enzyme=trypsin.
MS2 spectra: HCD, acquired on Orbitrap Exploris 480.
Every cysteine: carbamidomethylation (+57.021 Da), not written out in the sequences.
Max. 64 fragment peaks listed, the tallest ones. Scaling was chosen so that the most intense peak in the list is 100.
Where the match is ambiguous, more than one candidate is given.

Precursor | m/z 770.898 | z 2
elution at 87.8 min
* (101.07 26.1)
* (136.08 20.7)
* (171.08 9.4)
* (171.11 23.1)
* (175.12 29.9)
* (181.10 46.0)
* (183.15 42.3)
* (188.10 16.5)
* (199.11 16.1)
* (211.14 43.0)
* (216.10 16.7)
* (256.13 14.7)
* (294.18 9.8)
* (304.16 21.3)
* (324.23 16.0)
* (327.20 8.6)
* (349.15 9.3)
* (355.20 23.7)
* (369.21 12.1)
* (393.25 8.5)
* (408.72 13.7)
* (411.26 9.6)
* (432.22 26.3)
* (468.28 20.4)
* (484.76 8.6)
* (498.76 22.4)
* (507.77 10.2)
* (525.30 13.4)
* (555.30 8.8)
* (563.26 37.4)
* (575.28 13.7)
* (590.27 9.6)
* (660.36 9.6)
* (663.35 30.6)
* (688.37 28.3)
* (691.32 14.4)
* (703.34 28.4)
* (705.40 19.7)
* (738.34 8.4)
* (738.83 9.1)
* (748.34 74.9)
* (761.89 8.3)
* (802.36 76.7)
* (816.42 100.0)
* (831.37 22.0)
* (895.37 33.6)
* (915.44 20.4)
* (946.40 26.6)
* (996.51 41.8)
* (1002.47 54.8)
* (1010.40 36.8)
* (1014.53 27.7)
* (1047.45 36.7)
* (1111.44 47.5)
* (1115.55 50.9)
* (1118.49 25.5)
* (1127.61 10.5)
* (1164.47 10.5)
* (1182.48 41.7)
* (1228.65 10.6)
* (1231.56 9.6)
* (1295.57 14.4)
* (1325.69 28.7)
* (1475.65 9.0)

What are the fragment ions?
y8 at 802.36; y10 at 1002.47; y11 at 1115.55; y13 2+ at 663.35; y13 at 1325.69; y9 at 915.44; b2 at 216.10; a2 at 188.10; PIL internal at 324.23; y12 at 1228.65; y6 at 590.27; PILS internal at 411.26; parent-H2O 2+ at 761.89

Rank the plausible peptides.
NTPILSLPDAGEGEK - 99%
Apparently also in the isolation window: IPSAVGYQPTLATDM[Oxidation]GQMQER, 3+, precursor 770.37. Ions: y1 at 175.12; b2 at 211.14; y2 at 304.16; b4 at 369.21; y3 at 432.22; b5 at 468.28; b6 at 525.30; y4 at 563.26; b7 at 688.37; y5 at 691.32; y6 at 748.34; b8 at 816.42; y7 at 895.37; y8 at 1010.40; b10 at 1014.53; y9 at 1111.44; b11 at 1127.61; y10 at 1182.48; y11 at 1295.57